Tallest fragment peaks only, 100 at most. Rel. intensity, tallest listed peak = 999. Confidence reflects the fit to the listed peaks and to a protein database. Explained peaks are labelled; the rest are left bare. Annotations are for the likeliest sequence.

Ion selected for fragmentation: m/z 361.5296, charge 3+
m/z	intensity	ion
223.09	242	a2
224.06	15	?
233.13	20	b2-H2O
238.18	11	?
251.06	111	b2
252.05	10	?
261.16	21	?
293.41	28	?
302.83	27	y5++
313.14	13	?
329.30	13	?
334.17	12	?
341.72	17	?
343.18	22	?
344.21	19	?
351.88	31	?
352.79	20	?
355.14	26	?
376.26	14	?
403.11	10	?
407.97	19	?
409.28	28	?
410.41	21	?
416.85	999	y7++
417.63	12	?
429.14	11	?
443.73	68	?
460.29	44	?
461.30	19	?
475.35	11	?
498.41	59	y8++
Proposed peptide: SYLDEVTKK (0.99)
Modifications: none | Monoisotopic mass: 1081.5655 Da | Precursor error: +1.3 ppm | Bonds covered: 3 of 8 | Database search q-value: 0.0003 | Protein's organism: Clostridioides difficile | Precursor neutral mass: 1081.567 Da | Order not shown by the fragments: L3-D4, E5-K9

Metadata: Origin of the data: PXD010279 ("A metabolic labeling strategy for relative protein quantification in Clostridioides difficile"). Biological source: Clostridioides difficile 630. Sample conditions: strain: 630Δerm; material: cells; extract: cytosolic protein fraction; medium: brain heart infusion (BHI) complex medium; time: late exponential phase; internal standard: 15N-labelled cells grown on 15N-CDCM. Enzyme used for proteolysis: trypsin. Instrument used: LTQ Orbitrap Velos. Fragmentation used: CID. Fragment tolerance: 0.5 m/z.